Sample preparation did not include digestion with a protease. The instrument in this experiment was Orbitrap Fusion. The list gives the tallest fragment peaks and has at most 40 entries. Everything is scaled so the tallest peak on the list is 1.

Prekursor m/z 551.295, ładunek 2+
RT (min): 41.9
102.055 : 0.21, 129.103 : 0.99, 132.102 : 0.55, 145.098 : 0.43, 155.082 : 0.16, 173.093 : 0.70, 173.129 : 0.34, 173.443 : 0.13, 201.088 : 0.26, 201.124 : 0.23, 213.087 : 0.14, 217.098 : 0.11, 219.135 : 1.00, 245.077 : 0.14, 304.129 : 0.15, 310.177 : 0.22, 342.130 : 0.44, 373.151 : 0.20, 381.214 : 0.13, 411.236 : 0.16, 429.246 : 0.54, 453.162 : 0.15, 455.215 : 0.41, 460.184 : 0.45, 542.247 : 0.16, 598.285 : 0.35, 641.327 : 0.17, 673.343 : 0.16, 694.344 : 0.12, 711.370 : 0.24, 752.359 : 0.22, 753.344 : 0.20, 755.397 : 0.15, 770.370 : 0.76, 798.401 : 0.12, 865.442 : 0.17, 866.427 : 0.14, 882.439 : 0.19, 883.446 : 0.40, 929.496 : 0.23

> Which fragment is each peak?
y2 (219.135), b7 (770.370), b2 (173.093), y1 (132.102), b4 (429.246), PDE internal (342.130), a2 (145.098), PDEL internal (455.215), b8 (883.446), y2-18 (201.124), y8 (929.496), b7-18 (752.359), imm. E (102.055), b7-17 (753.344), b8-18 (865.442), b6 (641.327), b2-18 (155.082), y6 (673.343), PDELS internal (542.247), b4-18 (411.236), b8-17 (866.427), PD internal (213.087), DE internal (245.077)

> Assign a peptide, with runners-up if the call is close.
TAKQPDELSL
Estimated confidence: 0.99

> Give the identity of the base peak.
You are looking at y2 at m/z 219.135, which corresponds to the last 2 residues (SL), charge 1+.

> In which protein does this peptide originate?
Rho guanine nucleotide exchange factor 26 (ARHGEF26, Q96DR7), residues 801 to 810.

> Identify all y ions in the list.
y1, y2, y6 and y8.

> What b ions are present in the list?
b2, b4, b6, b7 and b8.